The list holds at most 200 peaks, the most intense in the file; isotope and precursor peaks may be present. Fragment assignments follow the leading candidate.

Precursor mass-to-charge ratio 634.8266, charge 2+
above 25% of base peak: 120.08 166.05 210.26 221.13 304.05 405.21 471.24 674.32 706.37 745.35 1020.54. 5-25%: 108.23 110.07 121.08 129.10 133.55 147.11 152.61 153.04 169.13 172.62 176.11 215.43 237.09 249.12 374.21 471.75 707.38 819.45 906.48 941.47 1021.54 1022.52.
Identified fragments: Imm-F at 120.08, y7 at 706.37, a2 at 221.13, y4 at 405.21, y10 at 1020.54, y9 at 906.48, y8 at 819.45, b2 at 249.12, y1-H2O at 129.10, y10+i at 1021.54, y1 at 147.11, Imm-F+i at 121.08
Sequence: FTNSLTTVGSNK (99%)
Modified residues: none
Formula: C54H89N15O20
Calculated mass: 1267.6408 Da
Precursor mass error: -1.7 ppm
Explained intensity: 42%
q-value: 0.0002
Measured neutral mass: 1267.639 Da
Order taken from the database: F1-T2, T6-V8, G9-N11

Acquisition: Digestion: trypsin. Acquisition was done on Q Exactive HF.